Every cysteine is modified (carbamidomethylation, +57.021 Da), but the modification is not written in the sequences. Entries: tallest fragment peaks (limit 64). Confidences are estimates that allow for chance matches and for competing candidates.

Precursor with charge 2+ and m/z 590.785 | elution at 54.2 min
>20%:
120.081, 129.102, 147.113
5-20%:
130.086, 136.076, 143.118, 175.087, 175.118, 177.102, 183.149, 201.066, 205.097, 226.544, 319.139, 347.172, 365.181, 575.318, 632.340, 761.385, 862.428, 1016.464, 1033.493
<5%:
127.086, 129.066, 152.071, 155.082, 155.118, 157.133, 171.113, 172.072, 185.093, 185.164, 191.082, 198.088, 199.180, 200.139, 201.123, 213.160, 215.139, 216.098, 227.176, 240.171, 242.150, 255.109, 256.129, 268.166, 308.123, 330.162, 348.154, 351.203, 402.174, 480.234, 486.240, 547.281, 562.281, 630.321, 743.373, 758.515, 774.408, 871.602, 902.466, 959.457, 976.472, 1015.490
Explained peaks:
m/z 120.081: F immonium
m/z 127.086: internal-GP-CO
m/z 129.102: y1-H2O
m/z 130.086: y1-NH3
m/z 147.113: y1
m/z 155.082: internal-GP
m/z 172.072: internal-GN
m/z 177.102: a2
m/z 198.088: internal-NT-H2O
m/z 205.097: b2
m/z 216.098: internal-NT
m/z 268.166: internal-GPI
m/z 319.139: b3
m/z 347.172: y2-H2O
m/z 348.154: y2-NH3
m/z 365.181: y2
m/z 402.174: b4-H2O
m/z 575.318: y4
m/z 632.340: y5
m/z 743.373: y6-H2O
m/z 761.385: y6
m/z 862.428: y7
m/z 976.472: y8
m/z 1015.490: y9-H2O
m/z 1033.493: y9
Candidates:
1. FGNTEGPIW[+31.9898]K (prob. 0.90)
Modified residues: dioxidation on W9
Molecular formula: C54H77N13O17
Matched intensity: 65%
Cleavages seen: 8 of 9
Residues the ladder does not order: P7-I8

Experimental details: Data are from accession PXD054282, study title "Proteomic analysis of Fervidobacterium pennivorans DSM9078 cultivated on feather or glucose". Organism(s): Fervidobacterium pennivorans DSM 9078. The sample: strain: DSM 9078; genome: CP003260. The digestion used trypsin. The experiment used Orbitrap Exploris 480 as its mass spectrometer.